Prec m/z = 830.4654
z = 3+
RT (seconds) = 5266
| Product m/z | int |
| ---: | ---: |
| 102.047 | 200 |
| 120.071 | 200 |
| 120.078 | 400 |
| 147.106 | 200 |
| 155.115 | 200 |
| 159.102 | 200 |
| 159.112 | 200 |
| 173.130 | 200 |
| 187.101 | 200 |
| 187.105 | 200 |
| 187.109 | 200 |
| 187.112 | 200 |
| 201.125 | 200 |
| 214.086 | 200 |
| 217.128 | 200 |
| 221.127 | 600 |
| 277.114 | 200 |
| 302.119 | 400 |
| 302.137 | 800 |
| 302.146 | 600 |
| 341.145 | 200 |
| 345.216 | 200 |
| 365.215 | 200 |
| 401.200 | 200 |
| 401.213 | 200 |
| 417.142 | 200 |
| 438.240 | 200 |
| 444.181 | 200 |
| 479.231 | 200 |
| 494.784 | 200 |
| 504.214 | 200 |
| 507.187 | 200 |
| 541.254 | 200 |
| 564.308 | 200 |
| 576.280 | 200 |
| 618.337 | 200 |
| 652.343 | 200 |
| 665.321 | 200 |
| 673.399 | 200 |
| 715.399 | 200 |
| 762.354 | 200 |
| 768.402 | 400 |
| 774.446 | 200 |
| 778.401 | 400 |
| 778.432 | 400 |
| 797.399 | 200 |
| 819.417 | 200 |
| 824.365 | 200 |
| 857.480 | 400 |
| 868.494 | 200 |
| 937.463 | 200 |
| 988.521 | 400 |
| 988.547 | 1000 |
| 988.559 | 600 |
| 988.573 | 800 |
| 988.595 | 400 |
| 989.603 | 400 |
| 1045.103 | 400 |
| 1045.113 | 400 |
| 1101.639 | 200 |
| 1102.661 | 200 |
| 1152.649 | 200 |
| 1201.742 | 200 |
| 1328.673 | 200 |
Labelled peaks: 345.216 (y3+); 988.547 (y9+); 494.784 (y9++); 1101.639 (y10+); 1045.103 (y21++); 187.109 (b2+); 302.137 (b3+); 401.200 (b4+); 159.112 (a2+)
Likeliest peptide: SVDVPVVGGHAGVTILPLFSQATPK
Certainty: 0.90
Modified residues: none; Calculated mass: 2488.3690 Da; Error: +2.2 ppm; Explained intensity: 19%; Backbone bonds with an ion: 6 of 24

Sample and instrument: The sample comes from Chlamydomonas reinhardtii. Proteolysis: trypsin. Instrument: TripleTOF 5600.